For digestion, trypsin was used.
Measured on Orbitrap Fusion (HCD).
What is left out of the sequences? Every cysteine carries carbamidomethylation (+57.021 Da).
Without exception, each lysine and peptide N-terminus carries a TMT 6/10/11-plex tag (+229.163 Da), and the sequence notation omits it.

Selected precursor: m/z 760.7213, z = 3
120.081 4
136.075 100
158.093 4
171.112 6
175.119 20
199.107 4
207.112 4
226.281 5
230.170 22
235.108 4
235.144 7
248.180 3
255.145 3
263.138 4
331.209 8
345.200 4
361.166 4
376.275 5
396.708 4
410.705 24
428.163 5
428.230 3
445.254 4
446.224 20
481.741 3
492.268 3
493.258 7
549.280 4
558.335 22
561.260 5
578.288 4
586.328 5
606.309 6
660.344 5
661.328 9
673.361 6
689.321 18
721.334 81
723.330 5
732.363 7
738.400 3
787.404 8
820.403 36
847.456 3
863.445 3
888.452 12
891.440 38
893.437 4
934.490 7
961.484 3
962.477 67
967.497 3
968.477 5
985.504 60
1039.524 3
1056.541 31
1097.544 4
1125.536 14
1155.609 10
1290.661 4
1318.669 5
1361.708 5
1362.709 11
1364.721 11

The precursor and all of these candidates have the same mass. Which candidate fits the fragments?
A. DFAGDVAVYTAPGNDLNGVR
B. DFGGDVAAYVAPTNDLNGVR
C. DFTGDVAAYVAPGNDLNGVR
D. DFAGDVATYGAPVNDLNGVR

B fits best. b and y ion matches: 9 for A, 21 for B, 9 for C and 9 for D.

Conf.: 0.99
Matched peaks:
ion	m/z
y1	175.119
y3	331.209
y4	445.254
y5	558.335
y6	673.361
y7	787.404
y8	888.452
y9	985.504
y9^2	493.258
y10	1056.541
y11	1155.609
y12	1318.669
y19^2	968.477
b1	345.200
b2	492.268
b4	606.309
b5	721.334
b6	820.403
b7	891.440
b8	962.477
b9	1125.536
y1-NH3	158.093
y9-H2O	967.497
y10-NH3	1039.524
a7	863.445
a9	1097.544
internal VA	171.112
internal PT	199.107
internal AY-CO	207.112
internal AY	235.108
internal YV-CO	235.144
internal YV	263.138
Imm-F	120.081
Imm-Y	136.075
cleaved tag	230.170